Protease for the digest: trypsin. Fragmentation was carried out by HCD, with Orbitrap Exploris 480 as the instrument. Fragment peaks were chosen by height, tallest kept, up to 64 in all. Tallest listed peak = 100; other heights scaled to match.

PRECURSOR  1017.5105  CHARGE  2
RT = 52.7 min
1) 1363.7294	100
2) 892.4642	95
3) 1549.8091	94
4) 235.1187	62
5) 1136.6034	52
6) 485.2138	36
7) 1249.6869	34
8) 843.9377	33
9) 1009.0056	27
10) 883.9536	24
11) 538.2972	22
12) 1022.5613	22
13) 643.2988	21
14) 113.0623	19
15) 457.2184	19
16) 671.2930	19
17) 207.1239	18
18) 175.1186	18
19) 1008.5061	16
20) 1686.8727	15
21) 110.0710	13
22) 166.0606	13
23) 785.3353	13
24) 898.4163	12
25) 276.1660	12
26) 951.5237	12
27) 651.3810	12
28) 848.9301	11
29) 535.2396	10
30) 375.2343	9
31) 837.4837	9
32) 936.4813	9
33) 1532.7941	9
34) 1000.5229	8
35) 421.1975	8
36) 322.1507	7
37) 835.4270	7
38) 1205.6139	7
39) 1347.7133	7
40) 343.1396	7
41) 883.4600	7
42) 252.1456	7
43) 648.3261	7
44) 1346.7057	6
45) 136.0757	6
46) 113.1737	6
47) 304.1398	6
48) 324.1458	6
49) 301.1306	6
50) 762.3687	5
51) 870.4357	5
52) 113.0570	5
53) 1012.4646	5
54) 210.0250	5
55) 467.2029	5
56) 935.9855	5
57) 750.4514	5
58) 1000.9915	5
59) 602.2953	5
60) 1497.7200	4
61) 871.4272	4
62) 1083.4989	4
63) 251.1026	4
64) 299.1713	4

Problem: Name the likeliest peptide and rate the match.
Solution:
1) YSPHWNLNANSVIYVTR: very high

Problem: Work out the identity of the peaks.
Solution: y12 at 1363.73, y15(2+) at 892.46, y13 at 1549.81, internal PH at 235.12, y10 at 1136.60, b4 at 485.21, y11 at 1249.69, y14(2+) at 843.94, precursor-NH3(2+) at 1009.01, y15-NH3(2+) at 883.95, y4 at 538.30, y9 at 1022.56, a5 at 643.30, a4 at 457.22, b5 at 671.29, internal PH-CO at 207.12, y1 at 175.12, precursor-H2O(2+) at 1008.51, y14 at 1686.87, Imm-H at 110.07, b6 at 785.34, b7 at 898.42, y2 at 276.17, y8 at 951.52, y5 at 651.38, internal PHWN at 535.24, y3 at 375.23, y7 at 837.48, y16(2+)+i at 936.48, y13-NH3 at 1532.79, internal PHW at 421.20, internal SPH at 322.15, y14-NH3(2+) at 835.43, y12-NH3+i at 1347.71, y15-H2O(2+) at 883.46, internal PHWNL at 648.33, y12-NH3 at 1346.71, Imm-Y at 136.08, internal SPH-H2O at 304.14, internal HW at 324.15, internal WN at 301.13, internal PHWNLN at 762.37, b8 at 1012.46, b4-H2O at 467.20, y16(2+) at 935.99, y6 at 750.45, b15-NH3(2+) at 871.43, b9 at 1083.50, b2 at 251.10, internal LNA at 299.17

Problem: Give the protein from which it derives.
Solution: Glycinin G4 (GY4, P02858, Glycine max), residues 438 to 454 (shared; other genes: 2).

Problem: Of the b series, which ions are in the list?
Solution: b2, b4, b5, b6, b7, b8 and b9.